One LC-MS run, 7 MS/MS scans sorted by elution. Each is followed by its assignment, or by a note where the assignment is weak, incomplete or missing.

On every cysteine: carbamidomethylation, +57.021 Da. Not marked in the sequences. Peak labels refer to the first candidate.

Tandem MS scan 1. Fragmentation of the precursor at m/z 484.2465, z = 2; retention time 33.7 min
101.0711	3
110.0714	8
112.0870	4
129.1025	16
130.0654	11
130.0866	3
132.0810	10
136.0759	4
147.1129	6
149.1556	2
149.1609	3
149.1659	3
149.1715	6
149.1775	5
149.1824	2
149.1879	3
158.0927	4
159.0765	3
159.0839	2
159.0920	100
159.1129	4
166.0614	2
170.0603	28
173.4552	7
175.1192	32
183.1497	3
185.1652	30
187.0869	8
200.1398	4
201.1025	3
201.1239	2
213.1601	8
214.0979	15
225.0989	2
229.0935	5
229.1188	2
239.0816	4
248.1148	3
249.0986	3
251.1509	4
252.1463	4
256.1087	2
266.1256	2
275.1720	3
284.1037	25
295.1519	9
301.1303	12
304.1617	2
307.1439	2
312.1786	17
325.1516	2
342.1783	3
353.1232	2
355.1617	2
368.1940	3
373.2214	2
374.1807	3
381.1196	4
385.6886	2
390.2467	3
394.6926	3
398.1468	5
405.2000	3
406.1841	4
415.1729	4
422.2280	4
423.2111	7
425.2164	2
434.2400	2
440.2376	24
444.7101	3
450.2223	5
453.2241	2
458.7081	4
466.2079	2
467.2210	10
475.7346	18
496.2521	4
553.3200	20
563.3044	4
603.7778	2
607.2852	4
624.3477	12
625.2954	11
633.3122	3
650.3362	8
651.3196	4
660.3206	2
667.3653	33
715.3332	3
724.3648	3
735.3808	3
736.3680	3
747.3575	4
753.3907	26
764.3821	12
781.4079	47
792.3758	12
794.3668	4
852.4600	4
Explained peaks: 175.1192 is y1; 312.1786 is y2; 440.2376 is y3; 553.3200 is y4; 667.3653 is y5; 781.4079 is y6; 301.1303 is b2; 415.1729 is b3; 158.0927 is y1-NH3; 295.1519 is y2-NH3; 422.2280 is y3-H2O; 423.2111 is y3-NH3; 650.3362 is y5-NH3; 764.3821 is y6-NH3; 284.1037 is b2-NH3; 398.1468 is b3-NH3; 475.7346 is prec-NH3++; 229.0935 is int(NN); 266.1256 is int(QH); 342.1783 is int(NNI); 101.0711 is imm(Q); 110.0714 is imm(H); 112.0870 is imm(R-NH3); 159.0920 is imm(W)
Putative peptide: WNNIQHR (prob. 99%)

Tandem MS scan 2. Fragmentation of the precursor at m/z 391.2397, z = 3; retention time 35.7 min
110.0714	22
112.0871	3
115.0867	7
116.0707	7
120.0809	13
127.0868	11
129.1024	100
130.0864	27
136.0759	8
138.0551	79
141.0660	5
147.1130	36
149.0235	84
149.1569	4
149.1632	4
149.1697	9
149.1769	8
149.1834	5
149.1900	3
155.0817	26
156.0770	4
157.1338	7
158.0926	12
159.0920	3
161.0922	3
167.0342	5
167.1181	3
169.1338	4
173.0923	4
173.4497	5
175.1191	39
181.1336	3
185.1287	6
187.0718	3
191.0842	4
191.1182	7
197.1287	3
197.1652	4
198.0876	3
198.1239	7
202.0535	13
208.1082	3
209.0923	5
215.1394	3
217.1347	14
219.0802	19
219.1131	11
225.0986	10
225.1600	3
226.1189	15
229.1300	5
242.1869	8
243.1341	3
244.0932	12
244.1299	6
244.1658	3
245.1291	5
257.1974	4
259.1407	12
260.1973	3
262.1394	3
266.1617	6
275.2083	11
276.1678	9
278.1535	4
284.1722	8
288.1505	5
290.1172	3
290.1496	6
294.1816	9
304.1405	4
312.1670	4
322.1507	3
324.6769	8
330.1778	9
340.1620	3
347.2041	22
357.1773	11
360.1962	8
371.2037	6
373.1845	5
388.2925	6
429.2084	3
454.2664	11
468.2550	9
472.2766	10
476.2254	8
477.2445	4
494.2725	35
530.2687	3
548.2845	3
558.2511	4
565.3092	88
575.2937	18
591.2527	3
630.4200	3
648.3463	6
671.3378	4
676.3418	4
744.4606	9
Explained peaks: 147.1130 is y1; 275.2083 is y2; 388.2925 is y3; 630.4200 is y5; 744.4606 is y6; 185.1287 is b2; 671.3378 is b6; 129.1024 is y1-H2O; 130.0864 is y1-NH3; 257.1974 is y2-H2O; 167.1181 is b2-H2O; 157.1338 is a2
Putative peptide: IADKNEILKK (prob. 90%)
Likely also present: AM[+15.9949]AFATR [z=2] - 175.1191 is y1; 219.0802 is b2; 276.1678 is y2; 290.1172 is b3; 347.2041 is y3; 494.2725 is y4; 565.3092 is y5

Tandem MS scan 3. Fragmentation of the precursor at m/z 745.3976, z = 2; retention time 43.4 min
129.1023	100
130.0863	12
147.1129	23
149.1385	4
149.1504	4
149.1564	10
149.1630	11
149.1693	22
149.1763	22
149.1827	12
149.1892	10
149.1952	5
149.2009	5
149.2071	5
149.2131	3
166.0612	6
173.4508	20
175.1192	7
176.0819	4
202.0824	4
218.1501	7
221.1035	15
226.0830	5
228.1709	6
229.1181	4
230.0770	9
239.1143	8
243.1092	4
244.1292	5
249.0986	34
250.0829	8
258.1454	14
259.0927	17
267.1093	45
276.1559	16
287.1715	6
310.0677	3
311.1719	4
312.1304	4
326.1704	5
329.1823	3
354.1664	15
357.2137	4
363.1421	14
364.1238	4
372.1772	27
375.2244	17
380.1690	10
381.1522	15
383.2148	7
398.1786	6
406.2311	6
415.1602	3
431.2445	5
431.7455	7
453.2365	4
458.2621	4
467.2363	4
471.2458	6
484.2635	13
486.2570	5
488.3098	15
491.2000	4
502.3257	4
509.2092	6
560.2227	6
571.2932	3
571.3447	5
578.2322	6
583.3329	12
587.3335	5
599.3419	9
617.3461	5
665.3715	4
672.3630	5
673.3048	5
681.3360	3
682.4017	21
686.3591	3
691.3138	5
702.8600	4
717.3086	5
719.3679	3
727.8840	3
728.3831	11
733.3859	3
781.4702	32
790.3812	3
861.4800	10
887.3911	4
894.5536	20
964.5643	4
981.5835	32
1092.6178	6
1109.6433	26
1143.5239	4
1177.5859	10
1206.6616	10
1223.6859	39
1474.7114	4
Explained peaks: 175.1192 is y1; 383.2148 is y3; 484.2635 is y4; 583.3329 is y5; 682.4017 is y6; 781.4702 is y7; 894.5536 is y8; 981.5835 is y9; 1109.6433 is y10; 1223.6859 is y11; 267.1093 is b2; 381.1522 is b3; 509.2092 is b4; 467.2363 is y4-NH3; 665.3715 is y6-NH3; 964.5643 is y9-NH3; 1092.6178 is y10-NH3; 1206.6616 is y11-NH3; 672.3630 is y12-NH3++; 249.0986 is b2-H2O; 363.1421 is b3-H2O; 364.1238 is b3-NH3; 491.2000 is b4-H2O; 578.2322 is b5-H2O; 691.3138 is b6-H2O; 790.3812 is b7-H2O; 239.1143 is a2; 311.1719 is int(QSI-H2O); 329.1823 is int(QSI); 380.1690 is int(HNQ)
Putative peptide: EHNQSIVVVTHAR (prob. 99%)

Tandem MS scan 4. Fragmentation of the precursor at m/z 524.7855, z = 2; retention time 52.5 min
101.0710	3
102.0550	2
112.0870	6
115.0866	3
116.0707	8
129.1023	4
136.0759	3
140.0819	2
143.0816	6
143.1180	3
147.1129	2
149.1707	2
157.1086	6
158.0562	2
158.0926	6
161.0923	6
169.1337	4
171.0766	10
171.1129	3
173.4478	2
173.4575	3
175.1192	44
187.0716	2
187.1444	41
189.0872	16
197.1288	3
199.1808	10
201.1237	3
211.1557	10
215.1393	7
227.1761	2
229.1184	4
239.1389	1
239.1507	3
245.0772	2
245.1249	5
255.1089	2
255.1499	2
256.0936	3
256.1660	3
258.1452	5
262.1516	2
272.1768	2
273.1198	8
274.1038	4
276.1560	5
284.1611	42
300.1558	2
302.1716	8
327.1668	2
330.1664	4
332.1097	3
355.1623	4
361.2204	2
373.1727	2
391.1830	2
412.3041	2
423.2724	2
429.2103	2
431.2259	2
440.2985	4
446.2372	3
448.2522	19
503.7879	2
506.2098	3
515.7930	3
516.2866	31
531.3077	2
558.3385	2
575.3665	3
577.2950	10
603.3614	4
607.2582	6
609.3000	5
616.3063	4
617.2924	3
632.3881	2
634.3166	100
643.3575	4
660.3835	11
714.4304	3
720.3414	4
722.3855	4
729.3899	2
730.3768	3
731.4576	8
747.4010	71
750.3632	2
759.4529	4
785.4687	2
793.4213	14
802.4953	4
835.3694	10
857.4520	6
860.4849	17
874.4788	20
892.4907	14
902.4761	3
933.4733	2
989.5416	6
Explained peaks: 175.1192 is y1; 262.1516 is y2; 361.2204 is y3; 448.2522 is y4; 577.2950 is y5; 634.3166 is y6; 747.4010 is y7; 860.4849 is y8; 189.0872 is b2; 302.1716 is b3; 157.1086 is y1-H2O; 158.0926 is y1-NH3; 245.1249 is y2-NH3; 431.2259 is y4-NH3; 616.3063 is y6-H2O; 617.2924 is y6-NH3; 729.3899 is y7-H2O; 730.3768 is y7-NH3; 171.0766 is b2-H2O; 284.1611 is b3-H2O; 161.0923 is a2; 143.1180 is int(IG-CO); 171.1129 is int(IG); 187.0716 is int(GE); 187.1444 is int(TI-CO); 197.1288 is int(TI-H2O); 199.1808 is int(II-CO); 215.1393 is int(TI); 227.1761 is int(II); 256.0936 is int(GES-H2O); 274.1038 is int(GES); 300.1558 is int(IGE); 373.1727 is int(GESV); 102.0550 is imm(E); 112.0870 is imm(R-NH3)
Putative peptide: STIIGESVSR (prob. 99%)
Likely also present: RVALYGVDR [z=2] - 440.2985 is b4; 446.2372 is y4; 603.3614 is b5; 609.3000 is y5; 660.3835 is b6; 722.3855 is y6; 759.4529 is b7; 793.4213 is y7; 874.4788 is b8; 892.4907 is y8

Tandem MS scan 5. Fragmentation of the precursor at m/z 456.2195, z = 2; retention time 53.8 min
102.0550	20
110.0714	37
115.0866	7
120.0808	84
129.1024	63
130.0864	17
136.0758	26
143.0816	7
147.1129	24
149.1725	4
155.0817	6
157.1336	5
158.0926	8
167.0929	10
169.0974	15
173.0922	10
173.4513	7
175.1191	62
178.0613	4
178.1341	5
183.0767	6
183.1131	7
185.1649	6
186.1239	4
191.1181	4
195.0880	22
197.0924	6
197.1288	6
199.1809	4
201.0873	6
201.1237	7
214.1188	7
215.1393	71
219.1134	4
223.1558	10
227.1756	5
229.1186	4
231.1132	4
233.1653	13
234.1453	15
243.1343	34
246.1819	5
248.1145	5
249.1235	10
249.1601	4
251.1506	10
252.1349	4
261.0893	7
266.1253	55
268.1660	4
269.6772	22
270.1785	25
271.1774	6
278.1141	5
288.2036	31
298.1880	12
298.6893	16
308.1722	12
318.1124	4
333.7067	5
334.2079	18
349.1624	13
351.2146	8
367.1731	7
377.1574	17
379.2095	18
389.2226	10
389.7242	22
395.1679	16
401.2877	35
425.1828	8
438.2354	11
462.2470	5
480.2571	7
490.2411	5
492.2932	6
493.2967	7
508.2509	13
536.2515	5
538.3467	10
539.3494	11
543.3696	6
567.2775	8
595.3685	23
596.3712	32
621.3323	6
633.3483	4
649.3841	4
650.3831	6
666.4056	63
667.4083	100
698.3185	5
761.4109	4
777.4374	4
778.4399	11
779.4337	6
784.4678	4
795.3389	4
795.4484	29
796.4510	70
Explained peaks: 147.1129 is y1; 234.1453 is y2; 438.2354 is y4; 567.2775 is y5; 698.3185 is y6; 214.1188 is b2; 129.1024 is y1-H2O; 130.0864 is y1-NH3; 795.3389 is y7-NH3; 197.0924 is b2-NH3; 186.1239 is a2; 102.0550 is imm(E); 120.0808 is imm(F)
Putative peptide: VNMEGFSK (prob. 90%)

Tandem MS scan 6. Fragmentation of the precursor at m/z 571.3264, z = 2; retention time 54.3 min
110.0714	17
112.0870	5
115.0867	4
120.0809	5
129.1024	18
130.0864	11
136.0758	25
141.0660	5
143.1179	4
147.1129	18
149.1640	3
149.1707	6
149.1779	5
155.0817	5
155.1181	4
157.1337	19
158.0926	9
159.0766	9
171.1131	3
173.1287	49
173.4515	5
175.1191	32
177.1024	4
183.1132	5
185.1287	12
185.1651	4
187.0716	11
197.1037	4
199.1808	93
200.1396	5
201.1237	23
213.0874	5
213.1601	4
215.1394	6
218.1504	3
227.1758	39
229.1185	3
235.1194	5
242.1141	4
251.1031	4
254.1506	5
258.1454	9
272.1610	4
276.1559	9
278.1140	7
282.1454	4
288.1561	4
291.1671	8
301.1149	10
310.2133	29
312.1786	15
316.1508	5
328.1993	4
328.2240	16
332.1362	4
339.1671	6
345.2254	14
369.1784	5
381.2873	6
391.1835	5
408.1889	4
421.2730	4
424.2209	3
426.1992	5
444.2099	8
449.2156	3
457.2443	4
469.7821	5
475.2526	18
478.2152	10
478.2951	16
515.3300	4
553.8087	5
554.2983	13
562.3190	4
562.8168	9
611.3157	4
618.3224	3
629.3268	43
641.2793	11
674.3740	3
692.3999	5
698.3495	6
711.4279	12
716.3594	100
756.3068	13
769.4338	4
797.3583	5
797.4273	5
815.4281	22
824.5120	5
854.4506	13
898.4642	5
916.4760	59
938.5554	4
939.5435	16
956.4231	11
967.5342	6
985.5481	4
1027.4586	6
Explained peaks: 175.1191 is y1; 345.2254 is y3; 515.3300 is y5; 421.2730 is y8++; 478.2951 is y9++; 187.0716 is b2; 301.1149 is b3; 797.4273 is b8; 854.4506 is b9; 967.5342 is b10; 158.0926 is y1-NH3; 328.1993 is y3-NH3; 711.4279 is y7-NH3; 824.5120 is y8-NH3; 938.5554 is y9-NH3; 469.7821 is y9-NH3++; 159.0766 is a2; 769.4338 is a8; 939.5435 is a10; 562.3190 is prec-H2O++; 562.8168 is prec-NH3++; 112.0870 is imm(R-NH3)
Putative peptide: GENLRGGLGLR (prob. 50%); or GENIRGGLGLR (prob. 50%)
I/L variants: identical fragment masses.
Likely also present: LASLDYSDEK [z=2] - 147.1129 is y1; 185.1287 is b2; 272.1610 is b3; 276.1559 is y2; 391.1835 is y3; 478.2152 is y4; 641.2793 is y5; 756.3068 is y6; 956.4231 is y8; 1027.4586 is y9

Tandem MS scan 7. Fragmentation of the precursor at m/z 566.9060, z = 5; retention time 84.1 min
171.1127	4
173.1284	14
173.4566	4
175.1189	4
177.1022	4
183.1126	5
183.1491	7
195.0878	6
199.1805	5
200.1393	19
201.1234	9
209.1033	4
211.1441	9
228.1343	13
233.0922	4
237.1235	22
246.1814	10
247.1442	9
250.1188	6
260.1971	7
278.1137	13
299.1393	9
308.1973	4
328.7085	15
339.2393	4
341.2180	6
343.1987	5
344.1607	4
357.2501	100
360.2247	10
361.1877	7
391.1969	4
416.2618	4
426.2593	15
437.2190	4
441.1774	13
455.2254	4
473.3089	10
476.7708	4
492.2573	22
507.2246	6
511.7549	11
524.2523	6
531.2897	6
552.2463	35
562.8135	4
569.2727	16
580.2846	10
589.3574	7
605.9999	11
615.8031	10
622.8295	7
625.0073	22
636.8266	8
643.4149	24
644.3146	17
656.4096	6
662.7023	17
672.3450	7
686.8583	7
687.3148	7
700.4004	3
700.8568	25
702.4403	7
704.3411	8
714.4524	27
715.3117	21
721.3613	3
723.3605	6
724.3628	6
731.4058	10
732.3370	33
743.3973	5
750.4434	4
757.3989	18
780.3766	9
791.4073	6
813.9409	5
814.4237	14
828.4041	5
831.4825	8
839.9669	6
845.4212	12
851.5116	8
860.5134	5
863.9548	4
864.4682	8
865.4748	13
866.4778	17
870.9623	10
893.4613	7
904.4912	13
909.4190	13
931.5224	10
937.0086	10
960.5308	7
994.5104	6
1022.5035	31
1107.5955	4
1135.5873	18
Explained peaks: 246.1814 is y2; 360.2247 is y3; 473.3089 is y4; 643.4149 is y6; 714.4524 is y7; 851.5116 is y8; 426.2593 is y8++; 839.9669 is y15++; 605.9999 is y16+++; 937.0086 is y17++; 625.0073 is y17+++; 662.7023 is y18+++; 700.4004 is y19+++; 455.2254 is b3; 569.2727 is b4; 732.3370 is b5; 845.4212 is b6; 343.1987 is y3-NH3; 437.2190 is b3-H2O; 552.2463 is b4-NH3; 715.3117 is b5-NH3; 704.3411 is a5; 341.2180 is int(ILN); 391.1969 is int(NYL); 441.1774 is int(YYN)
Putative peptide: KYYNYLIGHNSRLDELHAGILNVK (prob. 99%)

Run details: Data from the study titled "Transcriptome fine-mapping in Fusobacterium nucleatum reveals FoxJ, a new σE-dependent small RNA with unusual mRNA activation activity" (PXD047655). Source species: Fusobacterium nucleatum subsp. nucleatum ATCC 23726. Recorded for this sample: strain: ATCC 23726; material: cells; genome: NZ_CP028109.1. The peptides come from proteins digested with trypsin. Measured on Orbitrap Fusion (HCD).